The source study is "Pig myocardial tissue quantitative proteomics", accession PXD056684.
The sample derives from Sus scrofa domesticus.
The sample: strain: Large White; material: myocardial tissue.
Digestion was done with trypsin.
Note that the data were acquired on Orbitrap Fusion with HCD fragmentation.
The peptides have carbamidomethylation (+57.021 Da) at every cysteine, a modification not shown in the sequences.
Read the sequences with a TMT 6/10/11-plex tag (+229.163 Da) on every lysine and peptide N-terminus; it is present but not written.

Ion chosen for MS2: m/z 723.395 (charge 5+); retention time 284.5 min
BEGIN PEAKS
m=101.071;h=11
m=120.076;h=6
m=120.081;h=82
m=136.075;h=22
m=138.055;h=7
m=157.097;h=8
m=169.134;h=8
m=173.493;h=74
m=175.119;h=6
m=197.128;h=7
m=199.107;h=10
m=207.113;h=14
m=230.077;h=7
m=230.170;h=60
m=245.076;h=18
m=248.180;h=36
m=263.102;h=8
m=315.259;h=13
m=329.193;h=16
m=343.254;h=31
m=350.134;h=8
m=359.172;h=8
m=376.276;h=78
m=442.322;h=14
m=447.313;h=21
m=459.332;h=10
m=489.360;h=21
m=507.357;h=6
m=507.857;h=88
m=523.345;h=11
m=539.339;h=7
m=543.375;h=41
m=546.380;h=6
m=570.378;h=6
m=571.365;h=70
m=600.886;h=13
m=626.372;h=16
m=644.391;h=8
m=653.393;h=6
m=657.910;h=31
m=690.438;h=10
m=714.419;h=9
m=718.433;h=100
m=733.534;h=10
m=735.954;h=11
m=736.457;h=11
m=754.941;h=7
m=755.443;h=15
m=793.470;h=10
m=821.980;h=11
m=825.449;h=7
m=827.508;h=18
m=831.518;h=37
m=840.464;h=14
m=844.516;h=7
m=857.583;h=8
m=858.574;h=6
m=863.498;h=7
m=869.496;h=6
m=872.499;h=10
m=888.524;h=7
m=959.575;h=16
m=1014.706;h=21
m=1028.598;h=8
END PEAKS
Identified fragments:
376.276 → y1
733.534 → y2
459.332 → y4^2+
1014.706 → y5
507.857 → y5^2+
543.375 → y6^2+
600.886 → y7^2+
657.910 → y8^2+
735.954 → y10^2+
793.470 → y11^2+
821.980 → y12^2+
872.499 → y13^2+
343.254 → b1
442.322 → b2
571.365 → b3
718.433 → b4
831.518 → b5
959.575 → b6
863.498 → y13-H2O^2+
1028.598 → b7-H2O
315.259 → a1
690.438 → a4
157.097 → internal-GV
230.077 → internal-ND
245.076 → internal-DE
263.102 → internal-FD
350.134 → internal-SFD
101.071 → imm(Q)
120.081 → imm(F)
230.170 → cleaved tag
736.457 → y10^2+ iso1
What it could be:
1) IVEFLQSFDEITAM(+15.99)TGDGVNDAPALKK - 99%
Intensity explained: 67%
Bonds covered: 17 of 26
Residues whose order the peaks leave open: S7-M14, G18-V19, A24-L25